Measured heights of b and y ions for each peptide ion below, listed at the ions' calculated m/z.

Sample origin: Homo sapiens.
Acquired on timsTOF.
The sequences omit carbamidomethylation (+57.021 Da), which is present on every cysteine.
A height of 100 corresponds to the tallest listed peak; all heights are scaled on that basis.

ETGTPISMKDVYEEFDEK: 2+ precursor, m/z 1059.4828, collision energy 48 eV
276.16	48	y2
389.17	51	b4
538.25	41	y4
667.29	29	y5
796.34	29	y6
1060.50	100	b10
1173.49	13	y9
1301.59	13	y10

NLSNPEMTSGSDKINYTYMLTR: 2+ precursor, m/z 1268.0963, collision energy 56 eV
315.17	67	b3
655.30	100	b6
683.35	82	y5
784.40	21	y6
786.35	74	b7
947.47	43	y7
1361.60	11	b13

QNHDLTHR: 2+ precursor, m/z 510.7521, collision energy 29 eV
243.11	60	b2
413.23	92	y3
526.31	66	y4
641.34	94	y5
778.40	100	y6
846.39	91	b7

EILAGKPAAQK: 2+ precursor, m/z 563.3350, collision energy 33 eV
275.17	67	y2
417.25	36	y4
427.26	97	b4
514.30	79	y5
642.39	75	y6
699.41	46	y7
770.45	100	y8
851.50	27	b9
883.54	67	y9
979.56	61	b10

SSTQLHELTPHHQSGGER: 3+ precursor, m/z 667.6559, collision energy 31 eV
385.68	95	y7^2
502.74	77	y9^2
505.24	18	y5
517.26	49	b5
553.26	66	y10^2
609.80	62	y11^2
616.31	35	b11^2
633.30	8	y6
654.32	30	b6
674.32	100	y12^2
742.85	79	y13^2
748.87	35	b13^2
770.35	86	y7
783.36	51	b7
792.38	52	b14^2
799.40	51	y14^2
863.42	39	y15^2
896.45	51	b8
907.41	17	y8
913.95	48	y16^2
997.49	24	b9
1004.47	22	y9
1105.51	22	y10

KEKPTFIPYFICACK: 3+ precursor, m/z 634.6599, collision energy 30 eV
378.18	34	y3
386.24	34	b3
471.28	64	b8^2
529.74	58	y8^2
538.21	45	y4
586.29	82	y9^2
626.34	49	b10^2
651.30	23	y5
731.41	63	b6
798.36	59	y6
844.49	100	b7
961.43	30	y7
1058.48	61	y8

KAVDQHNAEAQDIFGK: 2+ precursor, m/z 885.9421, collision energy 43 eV
351.20	61	y3
464.29	100	y4
542.29	36	b5
679.35	73	b6
778.41	70	y7
793.40	52	b7
864.43	43	b8
978.49	34	y9
993.47	55	b9
1064.51	38	b10

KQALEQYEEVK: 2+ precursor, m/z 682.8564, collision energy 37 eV
328.20	84	b3
667.33	99	y5
698.38	59	b6
795.39	72	y6
861.45	62	b7
924.43	48	y7
990.49	42	b8
1108.55	49	y9
1119.53	100	b9
1236.61	28	y10

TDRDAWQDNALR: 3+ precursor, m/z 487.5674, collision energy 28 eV
473.28	38	y4
559.25	53	b5
587.25	15	b10^2
588.31	36	y5
716.37	100	y6
745.33	50	b6

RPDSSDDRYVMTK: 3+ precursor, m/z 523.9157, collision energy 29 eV
369.19	52	b3
456.22	75	b4
456.73	73	y7^2
465.21	76	b8^2
478.27	96	y4
543.25	69	b5
546.74	60	b9^2
596.27	21	b10^2
601.28	53	y10^2
658.28	80	b6
661.79	92	b11^2
707.32	89	y12^2
712.32	100	b12^2
773.31	29	b7
1027.49	93	y8